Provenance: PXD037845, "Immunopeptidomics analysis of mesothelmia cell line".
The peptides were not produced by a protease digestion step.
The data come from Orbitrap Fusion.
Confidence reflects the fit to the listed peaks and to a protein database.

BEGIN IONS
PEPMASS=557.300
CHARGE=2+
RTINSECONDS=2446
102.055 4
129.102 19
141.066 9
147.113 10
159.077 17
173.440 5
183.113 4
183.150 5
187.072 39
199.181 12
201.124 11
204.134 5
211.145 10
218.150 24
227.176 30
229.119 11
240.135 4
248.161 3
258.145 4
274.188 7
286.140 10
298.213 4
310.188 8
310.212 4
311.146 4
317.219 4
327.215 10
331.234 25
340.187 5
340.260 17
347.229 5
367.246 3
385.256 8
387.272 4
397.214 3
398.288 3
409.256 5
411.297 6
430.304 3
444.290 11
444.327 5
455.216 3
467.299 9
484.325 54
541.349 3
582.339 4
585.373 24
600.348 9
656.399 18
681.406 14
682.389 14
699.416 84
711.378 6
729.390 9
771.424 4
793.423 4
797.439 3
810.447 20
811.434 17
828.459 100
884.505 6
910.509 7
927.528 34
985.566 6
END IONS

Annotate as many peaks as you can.
102.055 (immonium E) | 159.077 (a_2) | 183.150 (internal PL-CO) | 187.072 (b_2) | 201.124 (internal EV-CO) | 211.145 (internal PL) | 229.119 (internal EV) | 258.145 (a_3) | 274.188 (y_2) | 286.140 (b_3) | 367.246 (internal PLR) | 387.272 (y_3) | 467.299 (y_4-NH3) | 484.325 (y_4) | 585.373 (y_5) | 681.406 (y_6-H2O) | 682.389 (y_6-NH3) | 699.416 (y_6) | 810.447 (y_7-H2O) | 811.434 (y_7-NH3) | 828.459 (y_7) | 910.509 (y_8-NH3) | 927.528 (y_8)

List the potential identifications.
GEVENTPLRV (confidence 99%)
Probable co-eluting peptide: KTIDPELLGK (2+), giving 147.113 (y_1) | 204.134 (y_2) | 317.219 (y_3) | 430.304 (y_4) | 656.399 (y_6) | 771.424 (y_7) | 797.439 (b_7) | 884.505 (y_8)